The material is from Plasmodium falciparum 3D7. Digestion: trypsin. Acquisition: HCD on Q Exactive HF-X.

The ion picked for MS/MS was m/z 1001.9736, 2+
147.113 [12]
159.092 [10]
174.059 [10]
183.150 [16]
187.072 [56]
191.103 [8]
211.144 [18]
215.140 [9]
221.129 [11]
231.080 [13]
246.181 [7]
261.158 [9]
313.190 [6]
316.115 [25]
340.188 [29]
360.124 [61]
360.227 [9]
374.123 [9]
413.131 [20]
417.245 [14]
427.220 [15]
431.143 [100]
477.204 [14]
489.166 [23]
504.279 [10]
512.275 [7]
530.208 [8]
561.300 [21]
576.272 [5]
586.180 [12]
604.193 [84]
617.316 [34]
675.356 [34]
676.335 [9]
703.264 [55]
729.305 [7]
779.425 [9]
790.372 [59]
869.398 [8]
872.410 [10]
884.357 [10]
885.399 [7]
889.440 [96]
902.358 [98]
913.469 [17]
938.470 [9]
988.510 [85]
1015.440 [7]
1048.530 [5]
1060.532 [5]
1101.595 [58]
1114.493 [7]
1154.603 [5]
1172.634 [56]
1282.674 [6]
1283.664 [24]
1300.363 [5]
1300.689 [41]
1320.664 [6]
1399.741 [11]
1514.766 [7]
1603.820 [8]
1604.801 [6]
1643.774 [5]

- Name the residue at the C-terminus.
  Lysine [K].

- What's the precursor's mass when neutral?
  That works out to 2001.933 Da: (m/z − 1.00728) × 2.

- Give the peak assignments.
  147.11 is y1; 174.06 is b1; 187.07 is internal GE; 231.08 is b2; 246.18 is y2; 313.19 is internal QAL; 316.12 is internal GEE; 360.12 is b3; 360.23 is y3; 374.12 is internal EED; 417.25 is y4; 431.14 is internal GEED; 489.17 is b4; 504.28 is y5; 561.30 is y6; 586.18 is b5-H2O; 604.19 is b5; 703.26 is b6; 790.37 is y8; 872.41 is y9-NH3; 889.44 is y9; 902.36 is b8; 988.51 is y10; 1015.44 is b9; 1101.60 is y11; 1172.63 is y12; 1282.67 is y13-H2O; 1283.66 is y13-NH3; 1300.69 is y13

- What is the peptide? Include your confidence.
  * [Acetyl]-MGEEDVQALVVDNGSGNVK - near certain

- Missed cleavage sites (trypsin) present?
  No.

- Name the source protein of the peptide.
  Actin-1 (ACT1, Q8I4X0), residues 1 to 19.